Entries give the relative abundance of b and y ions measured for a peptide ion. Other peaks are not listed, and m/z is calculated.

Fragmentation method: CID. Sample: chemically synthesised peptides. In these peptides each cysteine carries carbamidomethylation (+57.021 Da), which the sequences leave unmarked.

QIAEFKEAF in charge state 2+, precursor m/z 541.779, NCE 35
166.0863 24 y1
237.1234 8 y2
242.1499 15 b2
313.1870 4 b3
366.1660 3 y3
385.6896 2 y6^2
421.2082 24 y7^2
423.7214 6 b7^2
442.2296 7 b4
459.2400 14 b8^2
477.7502 2 y8^2
494.2609 55 y4
589.2980 3 b5
641.3293 100 y5
717.3930 1 b6
770.3719 22 y6
841.4091 59 y7
846.4356 2 b7
917.4727 12 b8

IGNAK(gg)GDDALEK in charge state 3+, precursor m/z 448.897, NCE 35
147.1128 2 y1
171.1128 4 b2
276.1554 3 y2
285.1557 3 b3
288.1554 1 y5^2
299.6690 12 b5^2
328.1797 5 b6^2
345.6689 1 y6^2
356.1928 9 b4
374.1796 3 y7^2
385.6932 9 b7^2
389.2395 7 y3
460.2766 8 y4
478.7253 2 b9^2
495.2485 24 y8^2
530.7671 10 y9^2
535.2673 1 b10^2
575.3035 13 y5
587.7886 36 y10^2
598.3307 5 b5
599.7886 4 b11^2
616.2993 100 y11^2
655.3522 4 b6
690.3304 7 y6
747.3519 34 y7

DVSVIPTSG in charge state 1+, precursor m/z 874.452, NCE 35
302.1347 1 b3
361.1718 100 y4
401.2031 25 b4
474.2558 17 y5
514.2871 79 b5
573.3243 3 y6
611.3399 3 b6
660.3563 7 y7
712.3876 7 b7
759.4247 2 y8
799.4196 39 b8

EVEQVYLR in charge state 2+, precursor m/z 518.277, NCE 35
175.1190 19 y1
229.1183 5 b2
275.6710 2 y4^2
288.2030 35 y2
339.7003 11 y5^2
358.1609 3 b3
404.2216 21 y6^2
451.2664 100 y3
453.7558 8 y7^2
486.2195 10 b4
550.3348 33 y4
585.2878 5 b5
678.3933 18 y5
748.3512 3 b6
807.4359 19 y6
861.4352 7 b7
906.5043 4 y7